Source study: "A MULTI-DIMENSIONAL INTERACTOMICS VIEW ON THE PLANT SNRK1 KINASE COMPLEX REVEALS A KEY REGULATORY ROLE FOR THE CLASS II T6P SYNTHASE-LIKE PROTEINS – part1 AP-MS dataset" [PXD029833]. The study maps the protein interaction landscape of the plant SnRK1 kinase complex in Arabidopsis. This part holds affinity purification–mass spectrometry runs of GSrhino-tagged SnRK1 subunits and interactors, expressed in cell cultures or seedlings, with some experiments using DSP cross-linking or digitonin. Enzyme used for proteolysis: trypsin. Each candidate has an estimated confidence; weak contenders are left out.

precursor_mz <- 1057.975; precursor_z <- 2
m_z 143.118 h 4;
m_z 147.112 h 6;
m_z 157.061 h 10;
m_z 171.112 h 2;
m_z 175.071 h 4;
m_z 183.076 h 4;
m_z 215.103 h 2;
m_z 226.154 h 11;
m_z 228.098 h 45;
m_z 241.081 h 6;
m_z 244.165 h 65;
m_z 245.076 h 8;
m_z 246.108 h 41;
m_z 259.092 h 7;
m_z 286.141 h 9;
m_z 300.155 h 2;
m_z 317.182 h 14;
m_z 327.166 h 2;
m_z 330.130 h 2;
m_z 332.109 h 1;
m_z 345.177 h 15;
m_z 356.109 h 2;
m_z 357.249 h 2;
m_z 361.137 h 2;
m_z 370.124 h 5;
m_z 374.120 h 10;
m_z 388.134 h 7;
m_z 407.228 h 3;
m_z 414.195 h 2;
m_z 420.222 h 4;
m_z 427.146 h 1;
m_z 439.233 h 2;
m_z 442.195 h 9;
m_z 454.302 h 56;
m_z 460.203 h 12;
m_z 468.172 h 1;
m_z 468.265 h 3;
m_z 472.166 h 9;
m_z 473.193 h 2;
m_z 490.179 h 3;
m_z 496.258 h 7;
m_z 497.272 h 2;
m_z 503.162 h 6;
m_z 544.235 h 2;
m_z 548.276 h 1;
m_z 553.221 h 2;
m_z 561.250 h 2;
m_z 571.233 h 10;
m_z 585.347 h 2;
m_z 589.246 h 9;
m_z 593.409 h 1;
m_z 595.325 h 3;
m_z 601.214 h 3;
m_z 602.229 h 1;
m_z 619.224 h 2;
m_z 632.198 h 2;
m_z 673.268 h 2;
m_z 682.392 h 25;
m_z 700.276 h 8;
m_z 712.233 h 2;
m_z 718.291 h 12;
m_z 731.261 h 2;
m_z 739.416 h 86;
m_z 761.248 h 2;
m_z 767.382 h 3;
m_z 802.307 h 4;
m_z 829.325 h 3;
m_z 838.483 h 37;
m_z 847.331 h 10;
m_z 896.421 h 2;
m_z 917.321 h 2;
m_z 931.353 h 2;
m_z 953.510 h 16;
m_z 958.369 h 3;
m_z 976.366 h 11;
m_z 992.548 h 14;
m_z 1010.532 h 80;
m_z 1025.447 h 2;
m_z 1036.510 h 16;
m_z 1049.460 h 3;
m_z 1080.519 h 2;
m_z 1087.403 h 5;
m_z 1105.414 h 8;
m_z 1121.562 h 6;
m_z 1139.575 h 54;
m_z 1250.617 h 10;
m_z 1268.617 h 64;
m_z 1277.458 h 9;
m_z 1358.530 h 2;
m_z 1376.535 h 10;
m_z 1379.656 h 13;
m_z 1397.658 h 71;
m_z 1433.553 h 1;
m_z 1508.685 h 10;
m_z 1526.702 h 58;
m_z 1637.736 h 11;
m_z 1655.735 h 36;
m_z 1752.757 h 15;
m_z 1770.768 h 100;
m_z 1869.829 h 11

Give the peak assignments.
ion	m/z
y1 +K	147.112
y2 +P	244.165
y3 +L	357.249
y4 +P	454.302
y5 +M	585.347
y6 +P	682.392
y7 +G	739.416
y8 +V	838.483
y9 +D	953.510
y10 +G	1010.532
y11 +E	1139.575
y12 +E	1268.617
y13 +E	1397.658
y14 +E	1526.702
y15 +E	1655.735
y16 +D	1770.768
y17 +V	1869.829
b2 +SS	175.071
b3 +A	246.108
b4 +V	345.177
b5 +D	460.203
b6 +E	589.246
b7 +E	718.291
b8 +E	847.331
b9 +E	976.366
b10 +E	1105.414
b12 +GD	1277.458
b13 +V	1376.535
b14 +G	1433.553
y2-H2O	226.154
y11-H2O	1121.562
y12-H2O	1250.617
y13-H2O	1379.656
y14-H2O	1508.685
y15-H2O	1637.736
y16-H2O	1752.757
b2-H2O	157.061
b3-H2O	228.098
b4-H2O	327.166
b5-H2O	442.195
b6-H2O	571.233
b7-H2O	700.276
b8-H2O	829.325
b9-H2O	958.369
b10-H2O	1087.403
b13-H2O	1358.530
a4	317.182
a6	561.250
p-NH3^2	1049.460
AV-CO internal	143.118
AV internal	171.112
VD internal	215.103
EE-H2O internal	241.081
DE internal	245.076
EE internal	259.092
AVD internal	286.141
DEE-H2O internal	356.109
EEE-H2O internal	370.124
DEE internal	374.120
EEE internal	388.134
DEEE internal	503.162

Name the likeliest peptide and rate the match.
SSAVDEEEEEGDVGPMPLPK
Confidence: confident, 99%

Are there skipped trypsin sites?
Count: 0.

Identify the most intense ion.
m/z 1770.768, ion y16, the last 16 residues (DEEEEEGDVGPMPLPK), charge 1+.